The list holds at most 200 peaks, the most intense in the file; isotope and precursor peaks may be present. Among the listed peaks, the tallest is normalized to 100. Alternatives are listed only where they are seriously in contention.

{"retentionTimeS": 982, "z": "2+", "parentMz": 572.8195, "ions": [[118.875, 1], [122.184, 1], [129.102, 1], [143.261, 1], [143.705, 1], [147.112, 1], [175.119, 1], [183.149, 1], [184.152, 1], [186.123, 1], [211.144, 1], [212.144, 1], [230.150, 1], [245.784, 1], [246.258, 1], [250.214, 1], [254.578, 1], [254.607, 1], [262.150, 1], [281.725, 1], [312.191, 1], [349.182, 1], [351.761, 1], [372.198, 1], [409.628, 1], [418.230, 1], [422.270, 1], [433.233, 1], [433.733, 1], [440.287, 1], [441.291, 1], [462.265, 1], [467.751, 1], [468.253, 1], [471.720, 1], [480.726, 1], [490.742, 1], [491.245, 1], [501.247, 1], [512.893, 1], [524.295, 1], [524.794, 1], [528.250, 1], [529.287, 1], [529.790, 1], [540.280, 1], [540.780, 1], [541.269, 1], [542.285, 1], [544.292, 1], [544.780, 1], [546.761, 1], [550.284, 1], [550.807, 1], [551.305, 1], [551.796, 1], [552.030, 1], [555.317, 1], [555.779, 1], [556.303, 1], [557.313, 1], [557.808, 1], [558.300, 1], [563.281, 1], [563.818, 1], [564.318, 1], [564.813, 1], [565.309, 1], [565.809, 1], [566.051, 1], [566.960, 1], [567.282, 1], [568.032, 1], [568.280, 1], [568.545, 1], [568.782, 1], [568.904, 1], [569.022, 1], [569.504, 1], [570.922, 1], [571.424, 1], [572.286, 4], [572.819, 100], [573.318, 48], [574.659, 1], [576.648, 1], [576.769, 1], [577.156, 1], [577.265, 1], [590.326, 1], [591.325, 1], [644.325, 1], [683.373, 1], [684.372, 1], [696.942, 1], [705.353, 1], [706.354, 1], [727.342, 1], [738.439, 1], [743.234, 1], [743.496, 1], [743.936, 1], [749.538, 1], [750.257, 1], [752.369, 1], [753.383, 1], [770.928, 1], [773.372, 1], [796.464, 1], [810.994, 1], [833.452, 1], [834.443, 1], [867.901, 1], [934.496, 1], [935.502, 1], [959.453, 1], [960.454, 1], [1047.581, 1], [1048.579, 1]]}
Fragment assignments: y1 (175.119), a2 (183.149), a2 iso1 (184.152), b2 (211.144), internal TK (230.150), y2 (262.150), b3 (312.191), y3 (349.182), b4-H2O (422.270), b4 (440.287), b4 iso1 (441.291), y4 (462.265), y8 2+ (467.751), y8 2+ iso1 (468.253), y9 2+ (524.295), y9 2+ iso1 (524.794), b5 (555.317), precursor-H2O 2+ (563.818), precursor-H2O 2+ iso1 (564.318), precursor 2+ (572.819), precursor 2+ iso1 (573.318), y5 (590.326), y5 iso1 (591.325), b6 (683.373), b6 iso1 (684.372), y6 (705.353), y6 iso1 (706.354), b7 (796.464), y7 (833.452), y8 (934.496), y8 iso1 (935.502), y9 (1047.581), y9 iso1 (1048.579)
Plausible peptides:
* PITKDQLSSR [99%]
Modifications: none
Monoisotopic mass: 1143.6248 Da
Precursor mass error: -0.3 ppm
Explained intensity: 95%
Measured neutral mass: 1143.624 Da
Further peaks fit a co-eluting peptide: GKWEPEPSSK (2+, m/z 572.78): y1 (147.112), b2 (186.123), y4 (418.230), b4 (501.247), y6 (644.325), b6 (727.342), y7 (773.372), y8 (959.453)

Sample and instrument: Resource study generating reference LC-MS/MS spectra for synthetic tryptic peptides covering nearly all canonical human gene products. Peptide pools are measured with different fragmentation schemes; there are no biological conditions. Sample conditions: run type: standard. The spectra were recorded with HCD fragmentation. Material: synthetic peptides.